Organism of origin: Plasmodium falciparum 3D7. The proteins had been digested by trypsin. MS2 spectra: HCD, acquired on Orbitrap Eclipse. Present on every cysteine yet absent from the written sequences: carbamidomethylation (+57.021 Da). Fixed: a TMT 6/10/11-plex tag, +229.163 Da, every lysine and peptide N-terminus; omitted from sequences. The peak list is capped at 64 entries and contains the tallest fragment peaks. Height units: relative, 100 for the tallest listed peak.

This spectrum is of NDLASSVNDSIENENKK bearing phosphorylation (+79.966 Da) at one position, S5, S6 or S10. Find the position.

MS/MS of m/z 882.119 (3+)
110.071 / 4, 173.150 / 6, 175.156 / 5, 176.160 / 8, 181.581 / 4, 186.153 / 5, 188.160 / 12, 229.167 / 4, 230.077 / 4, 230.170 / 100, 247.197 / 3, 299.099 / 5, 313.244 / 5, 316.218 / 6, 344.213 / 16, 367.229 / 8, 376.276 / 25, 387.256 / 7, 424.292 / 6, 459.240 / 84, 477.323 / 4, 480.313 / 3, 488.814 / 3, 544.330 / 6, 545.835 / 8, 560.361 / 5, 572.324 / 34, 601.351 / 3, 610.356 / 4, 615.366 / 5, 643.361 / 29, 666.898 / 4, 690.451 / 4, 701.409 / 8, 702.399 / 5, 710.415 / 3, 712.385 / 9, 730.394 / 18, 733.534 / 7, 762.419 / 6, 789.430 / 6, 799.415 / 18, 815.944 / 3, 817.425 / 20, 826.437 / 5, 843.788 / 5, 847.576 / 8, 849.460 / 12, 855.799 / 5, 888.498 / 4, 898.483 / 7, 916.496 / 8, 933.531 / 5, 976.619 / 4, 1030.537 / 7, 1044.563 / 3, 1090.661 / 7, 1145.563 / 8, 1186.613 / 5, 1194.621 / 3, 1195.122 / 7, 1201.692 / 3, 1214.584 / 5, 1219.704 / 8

NDLASSVNDS[Phospho]IENENKK, with S10 as the site. Fits S10, not S6: b(6) at 817.425, b(7) at 916.496 and b(9) at 1145.563. Supporting ion data: b(5) at 730.394, b(6) at 817.425 and b(9) at 1145.563. Fit: S10, not S5.

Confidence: 99%
Fragment ions:
* 376.276 = y(1)
* 733.534 = y(2)
* 847.576 = y(3)
* 424.292 = y(3)++
* 976.619 = y(4)
* 488.814 = y(4)++
* 1090.661 = y(5)
* 545.835 = y(5)++
* 1219.704 = y(6)
* 610.356 = y(6)++
* 666.898 = y(7)++
* 344.213 = b(1)
* 459.240 = b(2)
* 572.324 = b(3)
* 643.361 = b(4)
* 730.394 = b(5)
* 817.425 = b(6)
* 916.496 = b(7)
* 1030.537 = b(8)
* 1145.563 = b(9)
* 1201.692 = y(6)-H2O
* 601.351 = y(6)-H2O++
* 701.409 = y(8)-H3PO4++
* 815.944 = y(10)-H3PO4++
* 1044.563 = y(15)-H3PO4++
* 712.385 = b(5)-H2O
* 799.415 = b(6)-H2O
* 898.483 = b(7)-H2O
* 1214.584 = b(10)-H3PO4
* 316.218 = a(1)
* 544.330 = a(3)
* 615.366 = a(4)
* 702.399 = a(5)
* 789.430 = a(6)
* 888.498 = a(7)
* 849.460 = p-H3PO4+++
* 230.077 = internal ND
* 230.170 = cleaved tag